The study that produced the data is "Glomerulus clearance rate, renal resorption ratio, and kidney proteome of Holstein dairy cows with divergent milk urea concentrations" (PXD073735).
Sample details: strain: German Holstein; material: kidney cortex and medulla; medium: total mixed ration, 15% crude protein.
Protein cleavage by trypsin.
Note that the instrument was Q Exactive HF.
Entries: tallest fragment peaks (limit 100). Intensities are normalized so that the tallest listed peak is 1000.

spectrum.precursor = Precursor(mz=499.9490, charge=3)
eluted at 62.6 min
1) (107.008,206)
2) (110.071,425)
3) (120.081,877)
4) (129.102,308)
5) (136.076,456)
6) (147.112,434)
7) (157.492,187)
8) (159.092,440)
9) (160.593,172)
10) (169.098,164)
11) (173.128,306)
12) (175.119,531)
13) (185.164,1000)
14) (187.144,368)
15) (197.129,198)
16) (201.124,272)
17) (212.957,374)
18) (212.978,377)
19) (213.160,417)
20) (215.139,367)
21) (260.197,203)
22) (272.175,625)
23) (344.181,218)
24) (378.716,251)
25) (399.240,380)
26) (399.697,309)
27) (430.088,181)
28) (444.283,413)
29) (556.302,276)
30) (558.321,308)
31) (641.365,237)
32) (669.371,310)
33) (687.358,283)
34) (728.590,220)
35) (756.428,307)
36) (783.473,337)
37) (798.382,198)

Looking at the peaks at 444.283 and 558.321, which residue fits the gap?
The interval measures 114.038 and matches asparagine (N), residue mass 114.043.

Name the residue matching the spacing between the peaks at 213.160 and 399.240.
Peak-to-peak difference 186.080; matches tryptophan (W), residue mass 186.079.

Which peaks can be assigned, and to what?
y1 147.112
y2 260.197
y4 444.283
y5 558.321
y7 756.428
y7++ 378.716
b2 213.160
b3 399.240
b5 641.365
y1-H2O 129.102
a2 185.164
internal-IET 344.181
immonium W 159.092

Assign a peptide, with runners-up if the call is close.
LVWIETPTNPSLK (0.99)

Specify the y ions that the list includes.
y1, y2, y4, y5 and y7.

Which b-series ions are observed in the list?
b2, b3 and b5.

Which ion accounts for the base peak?
m/z 185.164 represents a2, namely the first 2 residues (LV), charge 1+, minus CO.

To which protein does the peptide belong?
Cystathionine gamma-lyase (CTH, Q58DW2), residues 153 to 165 (other genes whose proteins hold it: 1).